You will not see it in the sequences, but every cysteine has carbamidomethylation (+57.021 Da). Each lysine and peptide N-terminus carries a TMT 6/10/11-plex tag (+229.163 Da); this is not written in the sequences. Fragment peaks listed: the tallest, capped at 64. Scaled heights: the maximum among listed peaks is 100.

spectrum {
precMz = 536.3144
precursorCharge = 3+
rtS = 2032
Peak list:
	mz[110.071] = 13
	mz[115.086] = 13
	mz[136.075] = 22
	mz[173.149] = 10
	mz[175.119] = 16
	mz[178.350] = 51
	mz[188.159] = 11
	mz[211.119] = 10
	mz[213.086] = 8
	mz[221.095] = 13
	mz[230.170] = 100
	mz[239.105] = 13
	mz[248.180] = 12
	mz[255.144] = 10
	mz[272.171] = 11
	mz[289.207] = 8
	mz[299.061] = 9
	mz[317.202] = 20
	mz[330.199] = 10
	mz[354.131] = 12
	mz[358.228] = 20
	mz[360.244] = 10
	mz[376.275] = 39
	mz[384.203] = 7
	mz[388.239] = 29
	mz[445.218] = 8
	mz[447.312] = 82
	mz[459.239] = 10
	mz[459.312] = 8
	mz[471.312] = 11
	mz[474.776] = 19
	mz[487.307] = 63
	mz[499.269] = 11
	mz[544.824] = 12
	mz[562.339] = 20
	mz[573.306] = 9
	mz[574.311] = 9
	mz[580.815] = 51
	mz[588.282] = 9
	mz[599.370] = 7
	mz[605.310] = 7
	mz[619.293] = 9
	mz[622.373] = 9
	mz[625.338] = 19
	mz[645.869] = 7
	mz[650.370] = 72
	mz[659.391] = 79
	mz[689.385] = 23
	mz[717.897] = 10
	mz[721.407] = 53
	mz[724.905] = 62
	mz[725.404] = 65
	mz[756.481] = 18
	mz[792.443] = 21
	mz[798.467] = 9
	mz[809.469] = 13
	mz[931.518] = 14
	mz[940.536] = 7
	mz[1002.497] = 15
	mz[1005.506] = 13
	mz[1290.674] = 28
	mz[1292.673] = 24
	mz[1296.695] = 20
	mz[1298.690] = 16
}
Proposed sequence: SAVYAARPDAK (prob. 0.99)
Modifications: only the fixed ones | Formula: C66[13C]8H121N17[15N]2O20 | Monoisotopic mass: 1605.9244 Da | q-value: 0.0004 | Cleavage: one end was not made by the enzyme
Interpreted peaks: 136.075: imm. Y; 213.086: PD internal; 230.170: whole tag; 289.207: a_1; 317.202: b_1; 330.199: y_4++; 360.244: a_2; 376.275: y_1; 388.239: b_2; 447.312: y_2; 459.312: a_3; 474.776: b_7++; 487.307: b_3; 562.339: y_3; 580.815: b_9++; 622.373: a_4; 645.869: y_10++; 650.370: b_4; 659.391: y_4; 721.407: b_5; 792.443: b_6; 798.467: y_5-NH3; 931.518: b_7-NH3; 940.536: y_7-NH3

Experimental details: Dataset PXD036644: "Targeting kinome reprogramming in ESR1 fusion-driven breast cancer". Organisms in this study: Homo sapiens and Mus musculus. Protease for the digest: trypsin. The peptide ions were fragmented by HCD; the mass spectrometer was LTQ Orbitrap.